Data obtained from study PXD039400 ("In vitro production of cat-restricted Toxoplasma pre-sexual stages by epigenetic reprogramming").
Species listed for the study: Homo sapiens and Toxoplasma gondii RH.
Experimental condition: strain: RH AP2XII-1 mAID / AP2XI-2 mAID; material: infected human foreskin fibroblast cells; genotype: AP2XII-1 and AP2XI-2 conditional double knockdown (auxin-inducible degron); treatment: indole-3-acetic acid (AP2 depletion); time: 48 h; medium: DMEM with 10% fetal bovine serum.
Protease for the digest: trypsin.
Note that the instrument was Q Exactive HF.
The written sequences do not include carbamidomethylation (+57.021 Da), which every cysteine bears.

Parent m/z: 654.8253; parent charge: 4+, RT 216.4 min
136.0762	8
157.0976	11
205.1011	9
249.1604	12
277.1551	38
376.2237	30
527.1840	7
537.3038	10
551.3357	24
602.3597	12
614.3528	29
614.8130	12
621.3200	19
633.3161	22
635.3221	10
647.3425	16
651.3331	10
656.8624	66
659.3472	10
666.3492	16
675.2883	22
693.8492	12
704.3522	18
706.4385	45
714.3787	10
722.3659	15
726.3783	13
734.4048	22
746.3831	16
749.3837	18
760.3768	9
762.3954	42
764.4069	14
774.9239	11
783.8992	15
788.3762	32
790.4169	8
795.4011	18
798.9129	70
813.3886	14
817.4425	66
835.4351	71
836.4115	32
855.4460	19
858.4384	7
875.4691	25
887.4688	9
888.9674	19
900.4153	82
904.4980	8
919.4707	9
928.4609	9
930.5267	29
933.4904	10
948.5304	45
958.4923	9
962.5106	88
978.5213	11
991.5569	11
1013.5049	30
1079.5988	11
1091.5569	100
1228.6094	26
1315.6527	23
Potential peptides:
- TMFDFHQLPLASHESLCSQVLR (prob. 0.99)
PTMs: only the fixed ones
Elemental formula: C115H178N32O34S2
Calculated mass: 2615.2625 Da
Cleavages seen: 13 of 21
Taxon: Toxoplasma gondii
Observed mass: 2615.272 Da
Ions assigned:
- 205.1011: a2
- 602.3597: y5
- 614.8130: y10^2
- 651.3331: b11^2
- 693.8492: y12^2
- 746.3831: y19^3
- 762.3954: y6
- 795.4011: y20^3
- 798.9129: y14^2
- 855.4460: y15^2
- 858.4384: y7-NH3
- 875.4691: y7
- 919.4707: y16^2
- 962.5106: y8
- 1091.5569: y9
- 1228.6094: y10
- 1315.6527: y11
Probably mixed in: IAPHAMITLISM[Oxidation]EYLNK, 3+, precursor 654.35. Ions: y4 537.3038, b6 621.3200, y5 666.3492, b7 734.4048, y6 813.3886, y7 900.4153, b9 948.5304, y8 1013.5049